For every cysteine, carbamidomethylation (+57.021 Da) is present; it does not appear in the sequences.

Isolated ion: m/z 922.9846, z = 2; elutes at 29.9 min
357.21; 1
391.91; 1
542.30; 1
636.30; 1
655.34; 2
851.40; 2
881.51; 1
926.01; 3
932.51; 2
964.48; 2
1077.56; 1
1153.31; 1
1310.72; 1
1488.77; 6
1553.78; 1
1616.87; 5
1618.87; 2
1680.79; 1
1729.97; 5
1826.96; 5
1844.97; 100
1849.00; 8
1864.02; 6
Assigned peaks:
ion	m/z
b(3)	357.21
y(5)	636.30
b(6)	655.34
y(7)	851.40
b(8)	881.51
y(8)	964.48
y(9)	1077.56
b(12)	1310.72
y(13)	1488.77
y(14)	1616.87
y(15)	1729.97
parent	1844.97
Candidates:
1. DLKPSNLLLNTTCDLK (65%)
2. DLKPSNLLINTTCDLK (25%)
Mass alone cannot separate the I and L versions.
Precursor neutral mass: 1843.955 Da

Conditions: Species of origin: Homo sapiens. Protease for the digest: trypsin. Instrument: maXis.